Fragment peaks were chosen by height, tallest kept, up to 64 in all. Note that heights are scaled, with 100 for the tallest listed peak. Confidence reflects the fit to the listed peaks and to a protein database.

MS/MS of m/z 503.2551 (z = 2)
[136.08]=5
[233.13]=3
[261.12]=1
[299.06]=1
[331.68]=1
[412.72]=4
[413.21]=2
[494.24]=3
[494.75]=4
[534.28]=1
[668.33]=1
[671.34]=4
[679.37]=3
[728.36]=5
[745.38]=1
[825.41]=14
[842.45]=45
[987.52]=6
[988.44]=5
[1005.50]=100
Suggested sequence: YPGHGRRY
Confidence: 0.99
Other possibilities: none
Molecular formula: C45H64N16O11 | Theoretical neutral mass: 1004.4940 Da | Precursor mass error: +1.6 ppm | Explained intensity: 93% | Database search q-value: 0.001 | Protein match: Large ribosomal subunit protein eL24 (RPL24, P83731) | Position in protein: 14-21 | Taxon: Homo sapiens | Precursor neutral mass: 1004.496 Da | Order not shown by the fragments: G3-R6
Fragment annotation:
* 136.08 = imm. Y
* 233.13 = a2
* 261.12 = b2
* 412.72 = b7++
* 413.21 = y7-NH3++
* 494.24 = parent-H2O++
* 494.75 = parent-NH3++
* 534.28 = y4-NH3
* 668.33 = b6
* 671.34 = y5-NH3
* 728.36 = y6-NH3
* 745.38 = y6
* 825.41 = y7-NH3
* 842.45 = y7
* 1005.50 = parent

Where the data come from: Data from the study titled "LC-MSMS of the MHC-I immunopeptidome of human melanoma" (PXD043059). Taxonomy: Homo sapiens. Sample details: extract: MHC class I immunoprecipitated peptides. The peptides were not produced by a protease digestion step. Spectra from orbitrap.